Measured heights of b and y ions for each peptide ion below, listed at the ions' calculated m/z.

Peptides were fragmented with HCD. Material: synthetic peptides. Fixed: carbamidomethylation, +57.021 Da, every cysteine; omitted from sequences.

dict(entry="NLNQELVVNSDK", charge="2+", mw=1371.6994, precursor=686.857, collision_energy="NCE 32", ms2={
    147.113: (12, "y1"),
    228.134: (68, "b2"),
    262.140: (16, "y2"),
    342.177: (16, "b3"),
    349.172: (37, "y3"),
    452.243: (3, "y8++"),
    463.215: (88, "y4"),
    470.236: (10, "b4"),
    562.283: (100, "y5"),
    599.278: (7, "b5"),
    661.352: (60, "y6"),
    712.362: (2, "b6"),
    774.436: (49, "y7"),
    903.478: (36, "y8"),
    1031.537: (15, "y9"),
    1145.580: (31, "y10")
})

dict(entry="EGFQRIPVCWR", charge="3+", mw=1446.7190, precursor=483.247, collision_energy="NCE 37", ms2={
    175.119: (29, "y1"),
    187.071: (3, "b2"),
    261.118: (2, "y3++"),
    359.179: (8, "y5++"),
    361.198: (16, "y2"),
    493.771: (23, "y7++"),
    521.229: (68, "y3"),
    557.801: (25, "y8++"),
    618.299: (7, "b5"),
    620.297: (34, "y4"),
    631.335: (14, "y9++"),
    659.846: (20, "y10++"),
    717.350: (100, "y5"),
    731.383: (2, "b6"),
    830.434: (7, "y6")
})

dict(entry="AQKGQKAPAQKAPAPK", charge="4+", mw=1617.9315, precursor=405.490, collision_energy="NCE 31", ms2={
    147.113: (10, "y1"),
    200.103: (25, "b2"),
    206.631: (24, "y4++"),
    242.150: (6, "y5++"),
    244.166: (100, "y2"),
    303.184: (8, "y9+++"),
    306.197: (4, "y6++"),
    315.203: (13, "y3"),
    321.190: (5, "b6++"),
    328.198: (3, "b3"),
    356.709: (18, "b7++"),
    370.227: (2, "y7++"),
    385.219: (12, "b4"),
    403.235: (11, "b12+++"),
    405.235: (7, "b8++"),
    405.745: (24, "y8++"),
    412.255: (68, "y4"),
    431.254: (4, "y13+++"),
    435.586: (4, "b13+++"),
    440.754: (9, "b9++"),
    454.272: (44, "y9++"),
    459.265: (8, "b14+++"),
    473.953: (22, "y14+++"),
    483.293: (25, "y5"),
    489.790: (10, "y10++"),
    516.639: (3, "y15+++"),
    553.838: (5, "y11++"),
    568.830: (6, "b11++"),
    604.349: (4, "b12++"),
    611.388: (12, "y6"),
    641.373: (4, "b6"),
    646.378: (7, "y13++"),
    688.394: (1, "b14++"),
    712.410: (4, "b7"),
    739.446: (4, "y7"),
    809.463: (4, "b8"),
    810.483: (5, "y8"),
    880.500: (2, "b9"),
    907.536: (3, "y9"),
    1008.559: (2, "b10")
})

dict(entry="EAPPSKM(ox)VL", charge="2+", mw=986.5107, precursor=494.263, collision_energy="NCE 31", ms2={
    132.102: (8, "y1"),
    201.087: (9, "b2"),
    231.170: (4, "y2"),
    345.696: (15, "y6++"),
    378.206: (2, "y3"),
    394.223: (100, "y7++"),
    506.301: (3, "y4"),
    593.333: (7, "y5"),
    690.385: (44, "y6"),
    757.355: (1, "b7"),
    787.438: (23, "y7"),
    856.423: (2, "b8")
})

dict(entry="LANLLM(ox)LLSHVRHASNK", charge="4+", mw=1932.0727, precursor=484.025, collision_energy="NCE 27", ms2={
    147.113: (16, "y1"),
    185.128: (51, "b2"),
    261.156: (24, "y2"),
    299.171: (34, "b3"),
    348.188: (3, "y3"),
    406.230: (3, "y7++"),
    412.255: (12, "b4"),
    419.225: (3, "y4"),
    421.242: (3, "y11+++"),
    470.254: (12, "y12+++"),
    474.760: (11, "y8++"),
    507.949: (65, "y13+++"),
    518.276: (53, "y9++"),
    525.340: (4, "b5"),
    545.643: (34, "y14+++"),
    556.284: (3, "y5"),
    574.818: (34, "y10++"),
    583.658: (99, "y15+++"),
    596.330: (3, "b16+++"),
    607.337: (78, "y16+++"),
    631.360: (58, "y11++"),
    672.375: (4, "b6"),
    704.878: (95, "y12++"),
    712.385: (3, "y6"),
    761.420: (100, "y13++"),
    785.459: (3, "b7"),
    811.453: (1, "y7"),
    817.962: (18, "y14++")
})